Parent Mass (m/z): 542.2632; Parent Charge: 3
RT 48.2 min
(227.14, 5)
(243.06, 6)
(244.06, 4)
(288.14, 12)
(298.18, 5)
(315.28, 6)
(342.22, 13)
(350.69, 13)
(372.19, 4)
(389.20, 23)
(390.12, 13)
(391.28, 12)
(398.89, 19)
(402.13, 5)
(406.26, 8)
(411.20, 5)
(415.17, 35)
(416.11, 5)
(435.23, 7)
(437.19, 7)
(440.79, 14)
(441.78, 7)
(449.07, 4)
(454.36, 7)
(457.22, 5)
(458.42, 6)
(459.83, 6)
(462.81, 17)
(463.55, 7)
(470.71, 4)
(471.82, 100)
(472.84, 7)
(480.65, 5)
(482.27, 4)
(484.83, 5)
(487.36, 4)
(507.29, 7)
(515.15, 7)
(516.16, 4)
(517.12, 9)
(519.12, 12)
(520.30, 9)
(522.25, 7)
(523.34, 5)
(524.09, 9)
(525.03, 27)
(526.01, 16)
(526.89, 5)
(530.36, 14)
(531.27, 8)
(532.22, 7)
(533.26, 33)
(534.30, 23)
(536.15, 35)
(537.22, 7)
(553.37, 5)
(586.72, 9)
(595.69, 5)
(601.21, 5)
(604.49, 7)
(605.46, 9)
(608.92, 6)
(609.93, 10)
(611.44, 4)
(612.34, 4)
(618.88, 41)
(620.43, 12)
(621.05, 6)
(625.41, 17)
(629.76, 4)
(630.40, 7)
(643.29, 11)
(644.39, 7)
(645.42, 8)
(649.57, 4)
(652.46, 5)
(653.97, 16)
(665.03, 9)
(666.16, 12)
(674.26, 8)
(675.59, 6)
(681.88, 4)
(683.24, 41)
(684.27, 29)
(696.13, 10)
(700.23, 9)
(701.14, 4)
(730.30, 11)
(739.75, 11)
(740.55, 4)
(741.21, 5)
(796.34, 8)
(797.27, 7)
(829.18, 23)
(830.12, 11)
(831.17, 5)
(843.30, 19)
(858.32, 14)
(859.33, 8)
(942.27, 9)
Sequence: HYSSGPAELFFNQK, secure, 99%
Mods: none; Calculated mass: 1623.7682 Da; Bonds covered: 6 of 13; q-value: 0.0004; Observed mass: 1623.768 Da; Stretches of unproven order: H1-A7, N12-Q13
Fragment assignments:
* 389.20 = y3
* 536.15 = y4
* 683.24 = y5
* 796.34 = y6
* 398.89 = y6++
* 700.23 = b7
* 350.69 = b7++
* 829.18 = b8
* 415.17 = b8++
* 942.27 = b9
* 471.82 = b9++
* 618.88 = b11++
* 739.75 = b13++
* 519.12 = y4-NH3
* 537.22 = y4 13C
* 701.14 = b7 13C
* 830.12 = b8 13C

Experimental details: Protease for the digest: trypsin. The peptide ions were fragmented by CID. Fragments were measured at unit resolution, so match them within 0.5 m/z.